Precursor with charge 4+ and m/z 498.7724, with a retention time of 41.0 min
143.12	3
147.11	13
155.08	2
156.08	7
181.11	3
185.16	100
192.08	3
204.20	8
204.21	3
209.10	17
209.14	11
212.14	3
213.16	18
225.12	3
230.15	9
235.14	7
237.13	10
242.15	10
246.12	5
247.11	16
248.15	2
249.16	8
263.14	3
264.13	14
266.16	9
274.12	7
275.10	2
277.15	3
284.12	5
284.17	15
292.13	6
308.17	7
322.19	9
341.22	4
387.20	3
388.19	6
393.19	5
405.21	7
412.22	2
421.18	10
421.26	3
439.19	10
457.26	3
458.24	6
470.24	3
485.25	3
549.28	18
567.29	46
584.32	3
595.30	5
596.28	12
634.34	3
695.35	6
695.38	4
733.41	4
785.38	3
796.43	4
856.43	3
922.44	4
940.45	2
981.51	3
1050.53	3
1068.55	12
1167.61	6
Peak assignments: y1 at 147.11, y2 at 284.17, y4 at 470.24, y5 at 567.29, y6 at 695.38, y7 at 796.43, y9 at 981.51, y10 at 1068.55, y11 at 1167.61, b2 at 213.16, b3 at 341.22, y2-H2O at 266.16, y5-H2O at 549.28, y10-H2O at 1050.53, a2 at 185.16, int PG at 155.08, int AH-CO at 181.11, int AH at 209.10, int HV-CO at 209.14, int TK-H2O at 212.14, int TK at 230.15, int HV at 237.13, int IQ at 242.15, int YL-CO at 249.16, int QY-CO at 264.13, int YL at 277.15, int PGE at 284.12, int QY at 292.13, int AHV at 308.17, int LAH at 322.19, int IQY at 405.21, int KPGE at 412.22, int PGEH at 421.18, int LAHV at 421.26, int YLAH at 485.25
Peptide: VIQYLAHVSGQTKPGEHK (0.99)
Mods: none | Calculated mass: 1991.0589 Da | Mass error: +0.8 ppm | Explained intensity: 73% | Backbone bonds with an ion: 11 of 17 | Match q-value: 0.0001 | Neutral mass: 1991.060 Da | Order not shown by the fragments: V1-I2, Y4-H7, G10-Q11, G15-E16

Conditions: Enzyme used for proteolysis: trypsin. Analysis was carried out on Q Exactive.